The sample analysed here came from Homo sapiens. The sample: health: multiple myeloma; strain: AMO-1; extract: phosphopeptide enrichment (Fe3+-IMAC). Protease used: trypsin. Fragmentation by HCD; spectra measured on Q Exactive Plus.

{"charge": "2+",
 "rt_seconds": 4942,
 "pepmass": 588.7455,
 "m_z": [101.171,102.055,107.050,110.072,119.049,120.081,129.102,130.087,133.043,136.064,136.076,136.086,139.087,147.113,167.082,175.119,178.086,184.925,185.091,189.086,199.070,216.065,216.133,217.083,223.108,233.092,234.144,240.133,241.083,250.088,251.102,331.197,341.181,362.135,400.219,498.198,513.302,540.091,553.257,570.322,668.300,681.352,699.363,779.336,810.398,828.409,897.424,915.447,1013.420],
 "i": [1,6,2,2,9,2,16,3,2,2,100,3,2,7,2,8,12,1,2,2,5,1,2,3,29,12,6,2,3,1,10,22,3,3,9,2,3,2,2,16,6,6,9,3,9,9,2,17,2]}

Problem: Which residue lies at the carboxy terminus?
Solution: Lysine, symbol K.

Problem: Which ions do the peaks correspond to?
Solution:
147.11,y_1
234.14,y_2
331.20,y_3
498.20,y_4
668.30,y_6
1013.42,y_9
251.10,b_2
129.10,y_1-H2O
130.09,y_1-NH3
216.13,y_2-H2O
400.22,y_4-H3PO4
513.30,y_5-H3PO4
570.32,y_6-H3PO4
699.36,y_7-H3PO4
779.34,y_7-H2O
828.41,y_8-H3PO4
915.45,y_9-H3PO4
233.09,b_2-H2O
362.14,b_3-H2O
223.11,a_2
167.08,internal PS-H2O
185.09,internal PS
189.09,internal SE-CO
199.07,internal SE-H2O
217.08,internal SE
102.06,immonium E
136.08,immonium Y

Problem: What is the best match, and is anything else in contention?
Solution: YSEEGLS(+79.97)PSK 99%